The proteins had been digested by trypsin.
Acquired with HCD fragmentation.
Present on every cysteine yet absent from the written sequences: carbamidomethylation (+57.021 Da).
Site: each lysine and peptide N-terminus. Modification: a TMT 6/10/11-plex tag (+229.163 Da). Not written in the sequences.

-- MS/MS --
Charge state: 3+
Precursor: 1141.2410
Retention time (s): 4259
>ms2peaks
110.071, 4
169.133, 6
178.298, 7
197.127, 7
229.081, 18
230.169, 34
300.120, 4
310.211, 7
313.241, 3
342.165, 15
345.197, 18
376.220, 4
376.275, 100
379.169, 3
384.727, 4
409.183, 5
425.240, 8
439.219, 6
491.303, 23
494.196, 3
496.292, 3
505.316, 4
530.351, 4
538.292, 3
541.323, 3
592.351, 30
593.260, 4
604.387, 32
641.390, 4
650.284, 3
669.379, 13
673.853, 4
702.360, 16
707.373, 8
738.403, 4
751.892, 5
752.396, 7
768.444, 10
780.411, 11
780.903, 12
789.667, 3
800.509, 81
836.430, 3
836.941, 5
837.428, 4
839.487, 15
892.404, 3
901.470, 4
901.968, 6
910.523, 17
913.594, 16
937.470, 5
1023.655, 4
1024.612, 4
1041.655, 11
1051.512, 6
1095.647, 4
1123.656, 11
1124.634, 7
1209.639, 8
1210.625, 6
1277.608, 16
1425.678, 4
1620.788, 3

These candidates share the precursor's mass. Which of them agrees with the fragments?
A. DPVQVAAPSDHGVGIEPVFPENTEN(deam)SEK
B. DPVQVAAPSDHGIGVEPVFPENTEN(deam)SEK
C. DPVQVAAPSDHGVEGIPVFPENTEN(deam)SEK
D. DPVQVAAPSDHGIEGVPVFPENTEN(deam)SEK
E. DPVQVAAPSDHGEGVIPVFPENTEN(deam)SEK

Option: A; peptide: DPVQVAAPSDHGVGIEPVFPENTEN(deam)SEK.

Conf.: almost certain
Peak identities: y1 at 376.275 | y2 at 505.316 | y3 at 592.351 | y4 at 707.373 | y5 at 836.430 | y6 at 937.470 | y7 at 1051.512 | y9 at 1277.608 | y12 at 1620.788 | b1 at 345.197 | b3 at 541.323 | b4 at 669.379 | b5 at 768.444 | b6 at 839.487 | b7 at 910.523 | b10 at 1209.639 | b11++ at 673.853 | b12++ at 702.360 | b13++ at 751.892 | b14++ at 780.411 | b15++ at 836.941 | b16++ at 901.470 | internal PV-CO at 169.133 | internal PV at 197.127 | internal PSD at 300.120 | internal DHGV at 409.183 | immonium H at 110.071 | tag ion at 230.169 | b13++ M+1 at 752.396 | b16++ M+1 at 901.968